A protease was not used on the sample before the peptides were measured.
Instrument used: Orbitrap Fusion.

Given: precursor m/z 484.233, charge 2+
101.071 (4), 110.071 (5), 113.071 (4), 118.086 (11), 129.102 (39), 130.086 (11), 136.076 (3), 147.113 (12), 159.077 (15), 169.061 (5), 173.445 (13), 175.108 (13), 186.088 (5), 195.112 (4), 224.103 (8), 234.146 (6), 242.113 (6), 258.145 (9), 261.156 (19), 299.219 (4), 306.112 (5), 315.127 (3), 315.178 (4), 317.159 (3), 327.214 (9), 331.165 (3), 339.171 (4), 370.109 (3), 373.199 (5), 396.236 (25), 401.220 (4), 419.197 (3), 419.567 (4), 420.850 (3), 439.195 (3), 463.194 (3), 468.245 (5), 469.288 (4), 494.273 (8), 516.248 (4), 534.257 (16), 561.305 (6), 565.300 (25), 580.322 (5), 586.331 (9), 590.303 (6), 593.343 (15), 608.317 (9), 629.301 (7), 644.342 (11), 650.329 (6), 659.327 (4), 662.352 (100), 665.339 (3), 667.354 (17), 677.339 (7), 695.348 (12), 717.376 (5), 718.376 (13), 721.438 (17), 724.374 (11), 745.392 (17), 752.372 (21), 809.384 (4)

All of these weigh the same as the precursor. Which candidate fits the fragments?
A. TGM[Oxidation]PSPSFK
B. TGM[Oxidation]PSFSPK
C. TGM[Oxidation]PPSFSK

Candidate C.

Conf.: 99%
Labelled peaks:
129.10,y(1)-H2O
130.09,y(1)-NH3
147.11,y(1)
159.08,b(2)
234.15,y(2)
242.11,b(3)-CH4SO
306.11,b(3)
468.25,y(4)
516.25,int(PPSFS)
565.30,y(5)
644.34,y(6)-H2O
662.35,y(6)
745.39,y(7)-CH4SO
809.38,y(7)